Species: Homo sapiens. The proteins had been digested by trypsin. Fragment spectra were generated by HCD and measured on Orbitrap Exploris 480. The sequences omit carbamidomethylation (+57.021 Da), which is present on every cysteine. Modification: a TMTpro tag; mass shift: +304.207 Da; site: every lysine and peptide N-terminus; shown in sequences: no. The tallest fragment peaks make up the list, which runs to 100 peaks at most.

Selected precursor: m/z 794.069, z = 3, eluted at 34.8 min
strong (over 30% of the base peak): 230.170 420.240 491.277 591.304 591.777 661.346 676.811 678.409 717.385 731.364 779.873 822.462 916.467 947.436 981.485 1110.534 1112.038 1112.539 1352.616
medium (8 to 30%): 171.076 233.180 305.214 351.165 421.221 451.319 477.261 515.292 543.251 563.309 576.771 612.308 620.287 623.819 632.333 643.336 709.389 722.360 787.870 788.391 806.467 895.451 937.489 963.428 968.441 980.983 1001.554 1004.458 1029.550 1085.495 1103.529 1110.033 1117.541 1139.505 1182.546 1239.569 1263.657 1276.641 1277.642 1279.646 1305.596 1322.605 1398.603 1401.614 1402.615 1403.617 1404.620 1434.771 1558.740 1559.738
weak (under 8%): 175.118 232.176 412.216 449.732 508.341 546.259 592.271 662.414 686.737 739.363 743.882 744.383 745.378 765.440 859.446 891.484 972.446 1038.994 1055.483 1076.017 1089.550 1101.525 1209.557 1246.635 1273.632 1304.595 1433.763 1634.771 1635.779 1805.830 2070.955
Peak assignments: 451.32 -> y1, 508.34 -> y2, 678.41 -> y4, 765.44 -> y5, 822.46 -> y6, 937.49 -> y7, 1263.66 -> y10, 632.33 -> y10++, 1433.76 -> y12, 717.39 -> y12++, 895.45 -> y16++, 980.98 -> y18++, 420.24 -> b1, 477.26 -> b2, 591.30 -> b3, 745.38 -> b5, 947.44 -> b7, 1004.46 -> b8, 1117.54 -> b9, 722.36 -> b12++, 1558.74 -> b13, 779.87 -> b13++, 1246.64 -> y10-NH3, 623.82 -> y10-NH3++, 563.31 -> a3, 1089.55 -> a9, 788.39 -> precursor-NH3+++, 305.21 -> intact tag, 981.49 -> y18++ isotope, 1434.77 -> y12 isotope, 1559.74 -> b13 isotope
Ranking:
1. DGNPGSDGLP[+15.9949]GRDGSP[+15.9949]GGK (more likely than not)
Observed mass: 2379.185 Da